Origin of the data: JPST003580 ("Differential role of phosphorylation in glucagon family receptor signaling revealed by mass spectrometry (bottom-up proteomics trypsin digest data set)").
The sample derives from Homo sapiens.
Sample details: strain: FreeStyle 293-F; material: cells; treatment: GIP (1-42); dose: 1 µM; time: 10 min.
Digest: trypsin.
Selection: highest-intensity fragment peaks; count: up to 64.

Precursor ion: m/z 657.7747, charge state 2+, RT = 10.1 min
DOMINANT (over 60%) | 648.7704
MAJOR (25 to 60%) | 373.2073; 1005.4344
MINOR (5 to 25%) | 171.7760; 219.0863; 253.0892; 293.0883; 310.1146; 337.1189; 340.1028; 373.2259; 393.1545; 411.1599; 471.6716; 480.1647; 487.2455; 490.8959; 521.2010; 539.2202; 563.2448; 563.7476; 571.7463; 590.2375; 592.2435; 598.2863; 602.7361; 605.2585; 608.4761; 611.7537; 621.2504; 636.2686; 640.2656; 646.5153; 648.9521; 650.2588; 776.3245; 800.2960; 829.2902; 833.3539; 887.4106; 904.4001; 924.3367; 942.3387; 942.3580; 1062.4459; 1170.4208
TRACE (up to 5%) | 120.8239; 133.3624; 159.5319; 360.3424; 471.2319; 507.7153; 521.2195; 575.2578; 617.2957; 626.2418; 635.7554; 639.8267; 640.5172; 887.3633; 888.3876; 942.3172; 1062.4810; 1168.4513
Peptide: (+57.02)-DHTQC(+57.02)ENPEK
Assignment confidence: 80%
Lower-ranked matches: D(+57.02)HTQC(+57.02)ENPEK [5%]; something unlisted [15%]
From protein: Gastric inhibitory polypeptide receptor (GIPR, P48546); Position in protein: 114-123; Measured neutral mass: 1313.535 Da
Identified fragments (top candidate):
b2: 310.11
y3: 373.21
b3-H2O: 393.15
b3: 411.16
b7^2: 471.67
y4: 487.25
b4-H2O: 521.20
b4: 539.22
y9-NH3^2: 563.24
y9-NH3^2+i: 563.75
y9^2: 571.75
y5-H2O: 598.29
precursor-H2O^2: 648.77
y6: 776.32
y7-NH3: 887.36
b7-H2O: 924.34
b7: 942.34
y8: 1005.43
b9: 1168.45